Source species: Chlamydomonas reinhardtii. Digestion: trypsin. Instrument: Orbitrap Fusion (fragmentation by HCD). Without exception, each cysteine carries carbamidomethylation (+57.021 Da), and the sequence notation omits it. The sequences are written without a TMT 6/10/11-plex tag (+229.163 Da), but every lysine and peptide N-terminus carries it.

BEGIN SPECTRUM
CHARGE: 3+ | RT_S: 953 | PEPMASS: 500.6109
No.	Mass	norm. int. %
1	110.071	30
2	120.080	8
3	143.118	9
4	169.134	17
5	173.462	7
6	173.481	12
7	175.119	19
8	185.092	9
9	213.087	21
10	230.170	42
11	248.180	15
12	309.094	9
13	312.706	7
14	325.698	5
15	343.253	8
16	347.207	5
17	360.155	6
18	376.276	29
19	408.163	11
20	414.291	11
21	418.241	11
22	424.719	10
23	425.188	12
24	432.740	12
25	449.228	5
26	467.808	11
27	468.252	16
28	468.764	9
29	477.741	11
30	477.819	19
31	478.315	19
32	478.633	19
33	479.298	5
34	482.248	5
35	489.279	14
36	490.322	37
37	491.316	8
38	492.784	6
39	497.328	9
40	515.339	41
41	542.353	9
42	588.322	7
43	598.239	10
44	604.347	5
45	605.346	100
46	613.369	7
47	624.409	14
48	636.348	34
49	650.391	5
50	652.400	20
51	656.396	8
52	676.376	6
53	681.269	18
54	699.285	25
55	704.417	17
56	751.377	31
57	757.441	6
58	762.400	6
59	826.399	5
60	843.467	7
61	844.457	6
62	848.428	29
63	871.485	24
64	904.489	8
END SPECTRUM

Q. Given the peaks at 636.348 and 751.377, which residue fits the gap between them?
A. That is a gap of 115.029, so it matches aspartate (D) (residue mass 115.027).

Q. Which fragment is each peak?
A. imm. H = 110.071; imm. F = 120.080; y1 = 175.119; cleaved tag = 230.170; b1 = 343.253; y3 = 347.207; internal-PDF = 360.155; b2 = 414.291; y4 = 418.241; y8++ = 424.719; b6++ = 432.740; y5 = 489.279; b3-H2O = 497.328; b3 = 515.339; y6 = 636.348; b4 = 652.400; y7 = 751.377; y8 = 848.428

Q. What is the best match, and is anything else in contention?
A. LATHPDFAAATR - 0.99